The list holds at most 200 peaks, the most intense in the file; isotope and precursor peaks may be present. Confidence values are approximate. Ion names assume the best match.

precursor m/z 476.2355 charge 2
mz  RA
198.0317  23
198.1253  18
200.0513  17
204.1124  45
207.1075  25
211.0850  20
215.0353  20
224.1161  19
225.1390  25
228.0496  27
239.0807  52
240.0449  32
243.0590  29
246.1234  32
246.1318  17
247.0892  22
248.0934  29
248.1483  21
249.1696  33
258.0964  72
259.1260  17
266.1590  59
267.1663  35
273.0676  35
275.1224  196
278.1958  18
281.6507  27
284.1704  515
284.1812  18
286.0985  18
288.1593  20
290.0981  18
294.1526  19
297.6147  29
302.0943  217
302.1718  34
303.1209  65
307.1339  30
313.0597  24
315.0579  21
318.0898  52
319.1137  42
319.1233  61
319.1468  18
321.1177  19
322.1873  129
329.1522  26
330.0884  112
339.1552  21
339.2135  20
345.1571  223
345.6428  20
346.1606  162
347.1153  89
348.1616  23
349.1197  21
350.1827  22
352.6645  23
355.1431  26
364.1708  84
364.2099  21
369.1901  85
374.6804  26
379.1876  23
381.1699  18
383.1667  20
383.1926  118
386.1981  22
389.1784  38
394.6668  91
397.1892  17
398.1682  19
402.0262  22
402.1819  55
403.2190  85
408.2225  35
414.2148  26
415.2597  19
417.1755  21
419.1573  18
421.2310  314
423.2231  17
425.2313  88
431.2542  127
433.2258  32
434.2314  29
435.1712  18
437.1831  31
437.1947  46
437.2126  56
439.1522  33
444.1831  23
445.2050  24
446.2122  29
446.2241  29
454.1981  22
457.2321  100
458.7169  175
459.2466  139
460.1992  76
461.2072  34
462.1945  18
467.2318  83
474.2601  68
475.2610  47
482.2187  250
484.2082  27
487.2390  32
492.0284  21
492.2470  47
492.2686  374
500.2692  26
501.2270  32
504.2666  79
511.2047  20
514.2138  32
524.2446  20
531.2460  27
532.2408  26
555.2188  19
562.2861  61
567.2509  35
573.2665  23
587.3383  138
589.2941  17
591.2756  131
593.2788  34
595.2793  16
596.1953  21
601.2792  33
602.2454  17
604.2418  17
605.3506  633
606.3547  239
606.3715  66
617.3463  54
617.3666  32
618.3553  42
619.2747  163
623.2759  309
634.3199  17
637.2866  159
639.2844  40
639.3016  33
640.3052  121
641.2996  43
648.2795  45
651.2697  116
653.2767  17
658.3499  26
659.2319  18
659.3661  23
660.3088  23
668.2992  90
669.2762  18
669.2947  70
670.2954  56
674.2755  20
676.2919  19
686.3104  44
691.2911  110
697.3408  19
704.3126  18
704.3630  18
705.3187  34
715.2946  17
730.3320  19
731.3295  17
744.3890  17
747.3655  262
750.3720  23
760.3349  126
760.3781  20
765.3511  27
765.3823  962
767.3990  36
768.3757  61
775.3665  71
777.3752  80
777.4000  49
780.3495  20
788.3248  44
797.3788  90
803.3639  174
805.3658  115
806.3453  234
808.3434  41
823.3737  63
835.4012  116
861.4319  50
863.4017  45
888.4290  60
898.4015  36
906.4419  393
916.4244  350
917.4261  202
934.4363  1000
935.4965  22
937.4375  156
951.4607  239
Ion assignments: 765.3823 y6, 605.3506 y5, 284.1704 y2, 492.2686 y4, 421.2310 y3, 482.2187 internal C[Carbamidomethyl]LAH, 606.3547 y5 13C, 951.4607 precursor, 345.1571 internal C[Carbamidomethyl]LA, 346.1606 internal AHH, 459.2466 internal LAHH, 322.1873 internal LAH, 640.3052 a5, 383.1926 y6++, 805.3658 b6, 668.2992 b5, 347.1153 b2, 403.2190 y3-H2O, 467.2318 precursor-H2O++, 460.1992 b3, 474.2601 y4-H2O, 319.1233 a2, 266.1590 y2-H2O, 461.2072 b3 13C, 531.2460 b4, 374.6804 y6-NH3++
Best hit: WC[Carbamidomethyl]LAHHK (confidence 99%)
PTMs: carbamidomethylation on C2 | Monoisotopic mass: 950.4545 Da | Error: +2.1 ppm | Share of listed intensity explained: 35% | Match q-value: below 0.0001 | From protein: Phosphomethylpyrimidine synthase (thiC, B8GX84) | Taxon: Caulobacter vibrioides | Order taken from the database: none

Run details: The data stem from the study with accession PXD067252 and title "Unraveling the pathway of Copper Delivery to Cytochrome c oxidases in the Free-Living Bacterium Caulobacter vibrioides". Biological source: Caulobacter vibrioides NA1000. Protease: trypsin. Acquisition instrument: timsTOF Pro.